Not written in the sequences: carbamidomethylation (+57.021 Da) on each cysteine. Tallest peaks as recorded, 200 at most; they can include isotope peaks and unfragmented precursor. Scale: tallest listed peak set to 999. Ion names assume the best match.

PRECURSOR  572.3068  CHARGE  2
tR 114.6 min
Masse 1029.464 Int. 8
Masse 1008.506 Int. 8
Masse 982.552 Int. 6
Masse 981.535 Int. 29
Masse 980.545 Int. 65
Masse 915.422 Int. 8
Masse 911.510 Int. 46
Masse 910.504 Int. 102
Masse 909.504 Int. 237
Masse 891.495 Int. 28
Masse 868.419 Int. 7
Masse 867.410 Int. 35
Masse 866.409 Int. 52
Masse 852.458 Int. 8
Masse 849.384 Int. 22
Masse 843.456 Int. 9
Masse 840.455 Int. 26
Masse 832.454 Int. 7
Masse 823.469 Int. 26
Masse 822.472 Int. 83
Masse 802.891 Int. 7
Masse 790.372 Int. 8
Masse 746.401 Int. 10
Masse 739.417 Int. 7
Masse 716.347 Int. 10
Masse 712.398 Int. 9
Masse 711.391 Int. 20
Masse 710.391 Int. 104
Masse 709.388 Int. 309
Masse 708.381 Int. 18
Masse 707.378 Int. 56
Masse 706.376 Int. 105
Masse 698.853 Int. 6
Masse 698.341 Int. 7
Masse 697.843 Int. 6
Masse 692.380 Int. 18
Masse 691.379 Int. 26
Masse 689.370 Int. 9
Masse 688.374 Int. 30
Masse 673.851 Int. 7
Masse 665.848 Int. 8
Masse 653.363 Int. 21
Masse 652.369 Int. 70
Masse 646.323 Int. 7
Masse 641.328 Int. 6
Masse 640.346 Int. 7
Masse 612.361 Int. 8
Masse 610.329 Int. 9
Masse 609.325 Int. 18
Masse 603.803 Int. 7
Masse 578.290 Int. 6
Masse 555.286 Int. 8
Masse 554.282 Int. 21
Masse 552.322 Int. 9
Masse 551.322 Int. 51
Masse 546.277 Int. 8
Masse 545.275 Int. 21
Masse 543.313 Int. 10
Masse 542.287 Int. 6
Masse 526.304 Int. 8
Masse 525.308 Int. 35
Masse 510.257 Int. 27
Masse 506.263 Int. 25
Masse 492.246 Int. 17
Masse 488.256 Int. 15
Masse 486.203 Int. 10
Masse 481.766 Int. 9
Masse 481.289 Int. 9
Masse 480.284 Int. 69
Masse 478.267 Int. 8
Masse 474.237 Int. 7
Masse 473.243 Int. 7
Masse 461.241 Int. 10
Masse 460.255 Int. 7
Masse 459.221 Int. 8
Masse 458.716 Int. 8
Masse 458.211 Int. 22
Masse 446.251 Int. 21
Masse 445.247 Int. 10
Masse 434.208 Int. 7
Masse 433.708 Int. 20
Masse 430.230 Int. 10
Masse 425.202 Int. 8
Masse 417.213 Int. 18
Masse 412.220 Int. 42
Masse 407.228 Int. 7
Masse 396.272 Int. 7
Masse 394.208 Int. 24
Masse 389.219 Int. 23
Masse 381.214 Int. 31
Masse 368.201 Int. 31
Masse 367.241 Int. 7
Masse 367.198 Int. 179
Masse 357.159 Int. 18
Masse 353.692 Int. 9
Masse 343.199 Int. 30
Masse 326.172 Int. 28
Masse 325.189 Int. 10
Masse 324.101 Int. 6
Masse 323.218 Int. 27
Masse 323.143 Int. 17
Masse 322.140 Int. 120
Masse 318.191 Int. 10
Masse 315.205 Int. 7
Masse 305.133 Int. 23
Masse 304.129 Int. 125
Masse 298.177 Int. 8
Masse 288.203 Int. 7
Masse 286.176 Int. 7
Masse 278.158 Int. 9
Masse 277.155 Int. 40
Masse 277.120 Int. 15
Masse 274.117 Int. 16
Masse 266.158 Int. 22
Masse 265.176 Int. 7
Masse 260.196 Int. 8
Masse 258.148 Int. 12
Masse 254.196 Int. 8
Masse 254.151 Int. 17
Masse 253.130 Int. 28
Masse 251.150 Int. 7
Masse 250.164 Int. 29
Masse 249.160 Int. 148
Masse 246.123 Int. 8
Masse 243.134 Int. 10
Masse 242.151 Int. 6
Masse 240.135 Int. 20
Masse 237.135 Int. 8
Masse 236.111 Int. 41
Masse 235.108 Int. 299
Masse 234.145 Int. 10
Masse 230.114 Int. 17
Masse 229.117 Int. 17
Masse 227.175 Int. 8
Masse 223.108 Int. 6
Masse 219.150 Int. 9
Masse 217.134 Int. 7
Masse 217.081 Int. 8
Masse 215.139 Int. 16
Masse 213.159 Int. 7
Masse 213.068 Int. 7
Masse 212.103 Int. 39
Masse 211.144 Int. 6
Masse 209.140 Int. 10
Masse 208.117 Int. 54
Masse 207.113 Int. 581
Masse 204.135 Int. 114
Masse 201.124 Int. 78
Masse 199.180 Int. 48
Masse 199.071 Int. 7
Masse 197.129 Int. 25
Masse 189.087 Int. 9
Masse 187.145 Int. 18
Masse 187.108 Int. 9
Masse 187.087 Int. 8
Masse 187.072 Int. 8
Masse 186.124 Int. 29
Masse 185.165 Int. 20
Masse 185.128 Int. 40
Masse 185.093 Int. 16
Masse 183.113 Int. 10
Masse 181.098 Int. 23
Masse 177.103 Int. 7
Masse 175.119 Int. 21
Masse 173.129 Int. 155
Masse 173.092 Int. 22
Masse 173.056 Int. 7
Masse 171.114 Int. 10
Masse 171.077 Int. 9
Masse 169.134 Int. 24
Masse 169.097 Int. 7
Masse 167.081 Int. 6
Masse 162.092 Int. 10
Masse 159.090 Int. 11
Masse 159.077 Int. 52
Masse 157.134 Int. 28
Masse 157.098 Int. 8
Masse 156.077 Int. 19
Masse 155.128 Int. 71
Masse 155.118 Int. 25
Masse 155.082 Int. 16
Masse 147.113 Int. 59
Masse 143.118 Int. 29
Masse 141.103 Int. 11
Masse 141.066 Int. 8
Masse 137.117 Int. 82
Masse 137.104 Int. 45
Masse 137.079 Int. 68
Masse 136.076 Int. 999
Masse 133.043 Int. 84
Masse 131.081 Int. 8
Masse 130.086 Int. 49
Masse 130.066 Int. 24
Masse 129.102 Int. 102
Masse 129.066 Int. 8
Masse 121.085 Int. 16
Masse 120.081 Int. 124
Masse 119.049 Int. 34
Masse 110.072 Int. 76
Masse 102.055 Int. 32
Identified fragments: y1 at 147.11, y2 at 204.14, y3 at 367.20, y4 at 480.28, y5 at 551.32, y6 at 652.37, y7 at 709.39, y8 at 822.47, y9 at 909.50, y10 at 980.55, b2 at 235.11, b3 at 322.14, b5 at 492.25, y1-H2O at 129.10, y1-NH3 at 130.09, y2-H2O at 186.12, y2-NH3 at 187.11, y7-H2O at 691.38, y9-H2O at 891.50, y9-H2O++ at 446.25, y10-H2O++ at 481.77, b3-H2O at 304.13, b4-H2O at 417.21, b5-H2O at 474.24, b7-H2O at 646.32, a2 at 207.11, internal AS-CO at 131.08, internal AS-H2O at 141.07, internal LG-CO at 143.12, internal TA-H2O at 155.08, internal AL-CO at 157.13, internal AS at 159.08, internal LG at 171.11, internal TA at 173.09, internal SL-CO at 173.13, internal SL-H2O at 183.11, internal AL at 185.13, internal SL at 201.12, internal GTA-H2O at 212.10, internal GTA at 230.11, internal LY-CO at 249.16, internal LY at 277.16, internal TAL at 286.18, internal LGTA at 343.20, Imm-Y at 136.08, Imm-Y 13C at 137.08, a2 13C at 208.12, b2 13C at 236.11, internal LY-CO 13C at 250.16, internal LY 13C at 278.16, b3-H2O 13C at 305.13, b3 13C at 323.14, y3 13C at 368.20, y4 13C at 481.29, y5 13C at 552.32, y7-H2O 13C at 692.38, y7 13C at 710.39, y7 13C2 at 711.39, y7 13C3 at 712.40, y8 13C at 823.47, y9 13C at 910.50, y9 13C2 at 911.51
Proposed peptide: YASLGTALYGK
Conf.: 99%
Modifications: none
Calculated mass: 1142.5972 Da
Explained intensity: 67%
Bond coverage: 10 of 10
Protein: Protein mono-ADP-ribosyltransferase PARP14 (PARP14, Q460N5)
Position in protein: 301-311
Precursor neutral mass: 1142.599 Da
Residues the ladder does not order: none

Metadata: Sample from Homo sapiens. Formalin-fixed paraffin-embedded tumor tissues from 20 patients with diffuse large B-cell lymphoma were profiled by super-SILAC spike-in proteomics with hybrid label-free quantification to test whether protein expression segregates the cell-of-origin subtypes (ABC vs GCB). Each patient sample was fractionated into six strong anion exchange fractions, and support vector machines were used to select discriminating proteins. Sample conditions: material: formalin-fixed paraffin-embedded tumor tissue; clinical group: diffuse large B-cell lymphoma; mixed: patient tumor and super-SILAC cell line standard; extract: tryptic peptides, strong anion exchange fractionation. Fragmentation mode: HCD.